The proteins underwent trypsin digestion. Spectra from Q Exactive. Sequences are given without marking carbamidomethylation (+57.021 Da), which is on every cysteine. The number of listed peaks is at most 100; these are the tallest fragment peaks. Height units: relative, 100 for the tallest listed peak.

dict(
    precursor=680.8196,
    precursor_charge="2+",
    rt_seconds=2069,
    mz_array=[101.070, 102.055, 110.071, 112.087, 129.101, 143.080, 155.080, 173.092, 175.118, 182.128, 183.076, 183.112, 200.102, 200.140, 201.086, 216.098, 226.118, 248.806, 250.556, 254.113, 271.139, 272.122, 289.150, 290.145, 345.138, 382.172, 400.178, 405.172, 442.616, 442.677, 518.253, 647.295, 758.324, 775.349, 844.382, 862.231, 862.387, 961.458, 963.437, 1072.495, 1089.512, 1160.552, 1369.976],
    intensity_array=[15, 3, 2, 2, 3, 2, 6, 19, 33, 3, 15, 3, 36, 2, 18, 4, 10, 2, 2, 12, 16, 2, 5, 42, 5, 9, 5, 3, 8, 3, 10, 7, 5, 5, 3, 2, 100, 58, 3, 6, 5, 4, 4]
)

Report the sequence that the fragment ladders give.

Since the precursor at m/z 680.8196 has charge 2+, its neutral mass is 1359.625 Da.

y series (read from the C-terminus; start 19.018, water plus a proton):
y1 175.118: +156.100 = R
y2 290.145: +115.027 = D
y3 405.172: +115.027 = D
y4 518.253: +113.081 = L/I
y5 647.295: +129.042 = E
y6 775.349: +128.054 = Q
y7 862.387: +87.038 = S
y8 961.458: +99.071 = V
y9 1089.512: +128.054 = Q
y10 1160.552: +71.040 = A
End of the y ladder to MH+: 200.08 = tentatively A + E, order unknown

From the N-terminus, the b series, with one proton (1.007) as its origin:
b2 201.086: +200.079 = tentatively A + E, order unknown
b3 272.122: +71.036 = A
b4 400.178: +128.056 = Q

Combined: [gap 200.079]AQVSQELDDR. These steps give only the mass of each gap. L = Leu or Ile.

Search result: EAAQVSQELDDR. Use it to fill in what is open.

The gap of 200.079 is EA, calculated 200.080.
Its calculated mass is 1359.627 Da, and the precursor gives 1359.625.

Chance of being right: 0.99
Annotation: y7 (862.39) | y8 (961.46) | y2 (290.15) | AQ internal (200.10) | y1 (175.12) | a2 (173.09) | b2 (201.09) | AAQ internal (271.14) | b2-H2O (183.08) | Imm-Q (101.07) | b3-H2O (254.11) | y4 (518.25) | b4-H2O (382.17) | y5 (647.30) | y9-NH3 (1072.50) | y6-NH3 (758.32) | y6 (775.35) | SQE internal (345.14) | y9 (1089.51) | b4 (400.18) | y10 (1160.55) | SQ internal (216.10) | y7-H2O (844.38) | y3 (405.17) | a1 (102.06) | AA internal (143.08) | b3 (272.12) | Imm-R-NH3 (112.09)